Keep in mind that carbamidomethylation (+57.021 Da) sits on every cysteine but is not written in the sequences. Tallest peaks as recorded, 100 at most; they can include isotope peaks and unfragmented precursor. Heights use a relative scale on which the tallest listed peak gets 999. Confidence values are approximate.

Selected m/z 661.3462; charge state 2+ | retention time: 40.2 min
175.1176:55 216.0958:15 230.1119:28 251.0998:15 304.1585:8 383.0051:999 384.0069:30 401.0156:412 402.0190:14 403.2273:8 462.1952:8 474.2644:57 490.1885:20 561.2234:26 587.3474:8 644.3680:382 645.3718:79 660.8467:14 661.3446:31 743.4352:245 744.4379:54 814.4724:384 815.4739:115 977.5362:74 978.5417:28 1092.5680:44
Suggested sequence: GATN[Deamidated]YAVGLAVQ[Deamidated]R
Confidence in the match: 85%
Alternatives: GATNYAVGLAVQ[Deamidated]R as its M+1 isotope (confidence 5%)
The 1 Da shift has two readings: isotope or deamidation.
Modifications: deamidation on N4 and deamidation on Q12
Elemental formula: C57H92N16O20
Monoisotopic mass: 1320.6674 Da
Measured neutral mass: 1320.678 Da
Identified fragments (top candidate): 814.47 [y8]; 644.37 [y6]; 743.44 [y7]; 815.47 [y8 isotope]; 645.37 [y6 isotope]; 977.54 [y9]; 474.26 [y4]; 175.12 [y1]; 744.44 [y7 isotope]; 1092.57 [y10]; 230.11 [b3]; 978.54 [y9 isotope]; 561.22 [b6-H2O]; 490.19 [b5-H2O]; 587.35 [y5]; 304.16 [y2]; 403.23 [y3]

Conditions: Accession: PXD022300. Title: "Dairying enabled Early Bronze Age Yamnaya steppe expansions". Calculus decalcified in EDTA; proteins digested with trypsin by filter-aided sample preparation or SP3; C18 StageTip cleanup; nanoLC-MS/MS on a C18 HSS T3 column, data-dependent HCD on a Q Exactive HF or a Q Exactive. Sample conditions: organism: Homo sapiens; material: dental calculus (ancient). Proteolysis: trypsin. The measurements were made on Q Exactive HF.